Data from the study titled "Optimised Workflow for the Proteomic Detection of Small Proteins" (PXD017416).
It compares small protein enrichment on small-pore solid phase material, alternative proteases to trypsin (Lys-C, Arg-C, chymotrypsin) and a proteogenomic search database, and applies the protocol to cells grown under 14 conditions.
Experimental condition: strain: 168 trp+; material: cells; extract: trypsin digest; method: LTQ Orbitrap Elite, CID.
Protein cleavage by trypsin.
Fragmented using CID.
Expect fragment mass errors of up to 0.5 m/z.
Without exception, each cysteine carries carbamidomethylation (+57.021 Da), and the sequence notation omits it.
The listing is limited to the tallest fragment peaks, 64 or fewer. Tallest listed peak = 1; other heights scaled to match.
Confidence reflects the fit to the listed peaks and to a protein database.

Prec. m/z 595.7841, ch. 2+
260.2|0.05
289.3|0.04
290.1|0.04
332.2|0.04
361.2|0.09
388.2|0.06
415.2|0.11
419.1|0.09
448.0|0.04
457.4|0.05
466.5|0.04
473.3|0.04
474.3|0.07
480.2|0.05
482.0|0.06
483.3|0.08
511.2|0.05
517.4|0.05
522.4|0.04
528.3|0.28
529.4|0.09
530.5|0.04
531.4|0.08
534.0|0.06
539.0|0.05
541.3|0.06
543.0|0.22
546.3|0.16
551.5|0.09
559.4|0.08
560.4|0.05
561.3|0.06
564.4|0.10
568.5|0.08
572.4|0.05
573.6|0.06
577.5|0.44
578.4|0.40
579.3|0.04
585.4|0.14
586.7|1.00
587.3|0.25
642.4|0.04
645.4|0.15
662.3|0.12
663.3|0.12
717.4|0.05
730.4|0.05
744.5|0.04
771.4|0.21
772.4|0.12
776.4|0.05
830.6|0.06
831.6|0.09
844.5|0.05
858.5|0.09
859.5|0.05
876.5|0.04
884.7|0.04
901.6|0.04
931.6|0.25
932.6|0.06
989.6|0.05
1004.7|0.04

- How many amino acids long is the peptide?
  Number of residues: 10.

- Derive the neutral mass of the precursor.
  1189.554 Da, which is the difference m/z − 1.00728 multiplied by 2.

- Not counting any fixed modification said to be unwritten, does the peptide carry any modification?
  No, there is none to report.

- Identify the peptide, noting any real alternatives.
  1) VCSNQQIADR (prob. 99%)

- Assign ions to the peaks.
  290.1: y2+, 361.2: y3+, 474.3: y4+, 730.4: y6+, 844.5: y7+, 931.6: y8+, 546.3: y9++, 260.2: b2+, 717.4: b6+, 901.6: b8+, 585.4: y5-NH3+, 586.7: prec-H2O++, 932.6: y8+ isotope

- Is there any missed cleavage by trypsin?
  Zero.

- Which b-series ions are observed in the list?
  b2, b6 and b8.

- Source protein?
  Dihydroorotate dehydrogenase B (NAD(+)), electron transfer subunit (pyrK, P25983), residues 8 to 17.

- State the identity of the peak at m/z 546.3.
  The ion observed at m/z 546.3 is y9++. It represents the last 9 residues (CSNQQIADR), charge 2+.